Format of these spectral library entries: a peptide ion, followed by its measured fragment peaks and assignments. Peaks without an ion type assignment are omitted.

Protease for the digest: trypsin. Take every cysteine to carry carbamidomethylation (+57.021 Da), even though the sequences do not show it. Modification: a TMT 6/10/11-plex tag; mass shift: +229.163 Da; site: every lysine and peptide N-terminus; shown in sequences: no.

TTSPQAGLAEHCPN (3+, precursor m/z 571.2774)
[110.0706] 35 = imm(H)
[133.0598] 21 = y(1)
[213.0841] 16 = y(2)-NH3
[230.1116] 50 = y(2)
[230.1698] 55 = tag ion
[313.1866] 13 = int AGLA
[390.1449] 19 = y(3)
[432.2609] 12 = b(2)
[451.2247] 10 = int LAEH
[491.3015] 40 = a(3)
[498.1732] 23 = int AEHC
[501.2859] 43 = b(3)-H2O
[519.2943] 100 = b(3)
[656.2451] 14 = y(5)
[727.2767] 11 = y(6)
[744.4030] 34 = b(5)
[815.4349] 16 = b(6)
[822.3564] 12 = y(7)-H2O
[840.3582] 22 = y(7)
[872.4588] 42 = b(7)
[897.3804] 16 = y(8)
[968.4141] 16 = y(9)
How sure: secure, 99%

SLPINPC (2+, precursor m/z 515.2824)
[133.0420] 20 = imm(C(cam))
[161.0354] 4 = y(1)-H2O
[179.0475] 100 = y(1)
[228.1349] 2 = int IN
[230.1698] 26 = tag ion
[276.0989] 29 = y(2)
[289.2050] 5 = a(1)
[317.2022] 14 = b(1)
[325.1836] 5 = int PIN
[390.1458] 4 = y(3)
[402.2891] 27 = a(2)
[430.2847] 55 = b(2)
[509.3307] 3 = b(3)-H2O
[527.3371] 17 = b(3)
[612.4287] 24 = a(4)
[640.4205] 45 = b(4)
[726.4658] 17 = a(5)
[754.4623] 18 = b(5)
How sure: secure, 98%